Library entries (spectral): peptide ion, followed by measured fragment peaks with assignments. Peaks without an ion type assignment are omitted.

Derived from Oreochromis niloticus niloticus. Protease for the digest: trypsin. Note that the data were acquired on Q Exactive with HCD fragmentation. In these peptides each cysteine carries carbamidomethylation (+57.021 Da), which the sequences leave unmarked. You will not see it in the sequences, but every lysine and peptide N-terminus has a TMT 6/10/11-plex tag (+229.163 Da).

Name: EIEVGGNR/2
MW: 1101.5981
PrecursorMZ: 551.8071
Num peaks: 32
102.055 8 imm(E)
112.087 37 imm(R-NH3)
115.051 6 int GG
157.109 5 y(1)-H2O
158.093 36 y(1)-NH3
172.072 5 int GN
175.119 100 y(1)
229.094 6 int GGN
230.170 84 tag ion
243.134 9 int IE
272.136 21 y(2)-NH3
329.157 8 y(3)-NH3
331.218 30 a(1)
346.184 5 y(3)
359.213 72 b(1)
386.179 17 y(4)-NH3
403.205 18 y(4)
444.303 12 a(2)
472.298 35 b(2)
485.247 10 y(5)-NH3
502.274 52 y(5)
542.802 22 precursor-H2O++
543.295 29 precursor-NH3++
573.348 13 a(3)
601.341 99 b(3)
631.318 22 y(6)
672.419 8 a(4)
700.410 35 b(4)
727.378 5 y(7)-NH3
744.402 43 y(7)
757.431 27 b(5)
814.453 27 b(6)
Certainty: 99%

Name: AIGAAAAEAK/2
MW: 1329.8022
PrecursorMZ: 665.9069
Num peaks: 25
230.170 100 tag ion
271.140 3 int GAAA
273.212 17 a(1)
301.207 39 b(1)
376.275 30 y(1)
386.296 7 a(2)
414.290 15 b(2)
430.285 4 y(2)-NH3
447.312 18 y(2)
471.312 11 b(3)
514.355 4 a(4)
542.349 12 b(4)
576.355 7 y(3)
613.387 12 b(5)
647.391 7 y(4)
656.903 3 precursor-H2O++
684.423 10 b(6)
718.429 9 y(5)
755.461 7 b(7)
789.468 6 y(6)
860.501 4 y(7)
884.503 9 b(8)
917.524 13 y(8)
955.546 3 b(9)
1030.608 8 y(9)
Certainty: 99%

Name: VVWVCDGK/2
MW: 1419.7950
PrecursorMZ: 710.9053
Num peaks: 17
230.171 100 tag ion
286.155 3 int VW
301.244 22 a(1)
329.239 42 b(1)
376.277 23 y(1)
400.314 3 a(2)
428.308 32 b(2)
433.298 42 y(2)
548.325 5 y(3)
586.392 3 a(3)
614.388 14 b(3)
708.357 14 y(4)
713.458 5 b(4)
807.426 9 y(5)
988.510 7 b(6)
993.506 14 y(6)
1092.574 14 y(7)
Certainty: 99%